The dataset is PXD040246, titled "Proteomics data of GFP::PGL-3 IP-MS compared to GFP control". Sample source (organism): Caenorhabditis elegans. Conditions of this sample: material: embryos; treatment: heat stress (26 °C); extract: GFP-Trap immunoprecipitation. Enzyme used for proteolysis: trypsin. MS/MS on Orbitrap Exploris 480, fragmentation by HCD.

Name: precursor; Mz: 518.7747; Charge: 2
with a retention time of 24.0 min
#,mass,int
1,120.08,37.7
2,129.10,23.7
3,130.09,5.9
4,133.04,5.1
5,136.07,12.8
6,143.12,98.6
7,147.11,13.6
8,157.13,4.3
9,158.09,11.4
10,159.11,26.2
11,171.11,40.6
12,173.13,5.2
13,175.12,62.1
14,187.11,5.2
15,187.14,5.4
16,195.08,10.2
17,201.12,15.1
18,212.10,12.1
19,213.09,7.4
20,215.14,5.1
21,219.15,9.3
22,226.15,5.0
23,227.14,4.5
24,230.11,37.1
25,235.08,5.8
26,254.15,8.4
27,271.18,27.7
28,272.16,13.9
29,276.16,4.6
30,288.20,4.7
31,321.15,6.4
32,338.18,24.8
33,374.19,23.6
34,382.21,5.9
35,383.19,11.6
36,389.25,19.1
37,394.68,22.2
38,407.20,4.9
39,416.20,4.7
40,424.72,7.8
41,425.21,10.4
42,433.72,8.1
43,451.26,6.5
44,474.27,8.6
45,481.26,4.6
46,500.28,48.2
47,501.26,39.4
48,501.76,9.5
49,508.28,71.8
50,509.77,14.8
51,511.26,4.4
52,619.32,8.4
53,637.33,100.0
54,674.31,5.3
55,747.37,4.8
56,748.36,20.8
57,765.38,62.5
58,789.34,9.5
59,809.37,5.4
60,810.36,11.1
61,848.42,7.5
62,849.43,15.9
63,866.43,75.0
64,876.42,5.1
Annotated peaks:
y1+ +R	175.12
y2+ +Y	338.18
y3+ +I	451.26
y4+ +G	508.28
y5+ +E	637.33
y6+ +Q	765.38
y6++	383.19
y7+ +T	866.43
y7++	433.72
b2+ +GL	171.11
b3+ +T	272.16
y1-NH3+	158.09
y2-NH3+	321.15
y5-H2O+	619.32
y6-H2O+	747.37
y6-NH3+	748.36
y6-H2O++	374.19
y7-H2O+	848.42
y7-H2O++	424.72
y8-H2O++	481.26
b3-H2O+	254.15
b4-H2O+	382.21
a2+	143.12
parent-H2O++	509.77
internal-LT-CO	187.14
internal-TQ-H2O	212.10
internal-LT	215.14
internal-TQ	230.11
imm Y	136.07
Sequences that fit:
1) GLTQEGIYR (prob. 99%)
PTMs: none
Chemical formula: C45H73N13O15
Calculated monoisotopic mass: 1035.5349 Da
Mass error: -0.1 ppm
Share of listed intensity explained: 63%
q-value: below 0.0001
Source protein: Rac GTPase-activating protein 1 (cyk-4, Q9XUS9)
Organism: Caenorhabditis elegans
Residues the ladder does not order: G1-L2